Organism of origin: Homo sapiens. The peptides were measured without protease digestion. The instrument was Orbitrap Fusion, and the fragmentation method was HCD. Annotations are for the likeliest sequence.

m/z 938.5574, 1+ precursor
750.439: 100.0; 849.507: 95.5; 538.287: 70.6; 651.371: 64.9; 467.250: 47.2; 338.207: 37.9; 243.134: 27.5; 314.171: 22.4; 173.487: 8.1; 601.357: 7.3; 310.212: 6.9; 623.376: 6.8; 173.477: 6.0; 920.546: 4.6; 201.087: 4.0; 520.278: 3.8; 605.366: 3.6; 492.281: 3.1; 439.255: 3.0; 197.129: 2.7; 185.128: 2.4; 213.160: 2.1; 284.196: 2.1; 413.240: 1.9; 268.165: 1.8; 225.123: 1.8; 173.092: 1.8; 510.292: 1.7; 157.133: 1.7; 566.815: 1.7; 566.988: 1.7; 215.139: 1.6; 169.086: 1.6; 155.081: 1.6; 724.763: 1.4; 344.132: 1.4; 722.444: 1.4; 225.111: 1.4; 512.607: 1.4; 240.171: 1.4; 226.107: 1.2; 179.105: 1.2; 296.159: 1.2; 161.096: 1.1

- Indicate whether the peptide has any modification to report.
  Yes, modified as follows: cyclisation to pyroglutamate on the N-terminus.

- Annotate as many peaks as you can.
  601.357 [y(6)+]; 225.123 [b(2)+]; 338.207 [b(3)+]; 467.250 [b(4)+]; 538.287 [b(5)+]; 651.371 [b(6)+]; 750.439 [b(7)+]; 849.507 [b(8)+]; 520.278 [b(5)-H2O+]; 197.129 [a(2)+]; 310.212 [a(3)+]; 439.255 [a(4)+]; 510.292 [a(5)+]; 623.376 [a(6)+]; 722.444 [a(7)+]; 920.546 [precursor-H2O+]; 157.133 [int(AI-CO)]; 173.092 [int(EA-CO)]; 185.128 [int(AI)]; 201.087 [int(EA)]; 213.160 [int(IV)]; 215.139 [int(LE-CO)]; 243.134 [int(LE)]; 284.196 [int(AIV)]; 296.159 [int(LEA-H2O)]; 314.171 [int(LEA)]; 413.240 [int(EAIV)]

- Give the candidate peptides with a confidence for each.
  (pyro)-QLLEAIVVA 99%